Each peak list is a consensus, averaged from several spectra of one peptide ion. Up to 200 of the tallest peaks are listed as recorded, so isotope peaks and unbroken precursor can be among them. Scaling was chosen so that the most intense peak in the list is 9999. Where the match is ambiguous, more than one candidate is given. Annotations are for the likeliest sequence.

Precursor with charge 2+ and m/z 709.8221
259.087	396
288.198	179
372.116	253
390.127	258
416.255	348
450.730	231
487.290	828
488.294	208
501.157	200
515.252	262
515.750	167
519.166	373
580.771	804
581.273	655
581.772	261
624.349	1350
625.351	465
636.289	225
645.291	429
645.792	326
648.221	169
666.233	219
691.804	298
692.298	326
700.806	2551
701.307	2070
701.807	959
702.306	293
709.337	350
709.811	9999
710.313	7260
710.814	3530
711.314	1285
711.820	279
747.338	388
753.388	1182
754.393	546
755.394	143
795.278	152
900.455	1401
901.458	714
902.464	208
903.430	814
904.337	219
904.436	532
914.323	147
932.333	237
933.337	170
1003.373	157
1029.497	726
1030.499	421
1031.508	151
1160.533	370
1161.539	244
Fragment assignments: 288.198 [y2 +LR], 416.255 [y3 +Q], 487.290 [y4 +A], 624.349 [y5 +H], 753.388 [y6 +E], 900.455 [y7 +F], 450.730 [y7(2+)], 1029.497 [y8 +E], 515.252 [y8(2+)], 1160.533 [y9 +M], 580.771 [y9(2+)], 645.291 [y10(2+) +E], 259.087 [b2 +EE], 390.127 [b3 +M], 519.166 [b4 +E], 666.233 [b5 +F], 795.278 [b6 +E], 932.333 [b7 +H], 1003.373 [b8 +A], 636.289 [y10-H2O(2+)], 372.116 [b3-H2O], 501.157 [b4-H2O], 648.221 [b5-H2O], 914.323 [b7-H2O], 904.337 [a7], 700.806 [precursor-H2O(2+)], 709.811 [precursor(2+)], 488.294 [y4+i], 515.750 [y8(2+)+i], 581.273 [y9(2+)+i], 581.772 [y9(2+)+2i], 625.351 [y5+i], 645.792 [y10(2+)+i], 701.307 [precursor-H2O(2+)+i], 701.807 [precursor-H2O(2+)+2i], 702.306 [precursor-H2O(2+)+3i], 710.313 [precursor(2+)+i], 710.814 [precursor(2+)+2i], 711.314 [precursor(2+)+3i], 754.393 [y6+i], 755.394 [y6+2i], 901.458 [y7+i], 902.464 [y7+2i], 933.337 [b7+i], 1030.499 [y8+i], 1031.508 [y8+2i], 1161.539 [y9+i]
Proposed peptides:
1) EEMEFEHAQLR [confident, 99%]
Mods: none
Calculated monoisotopic mass: 1417.6296 Da
Bond coverage: 9 of 10

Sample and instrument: The sample comes from Zea mays. For these spectra the fragmentation method was CID.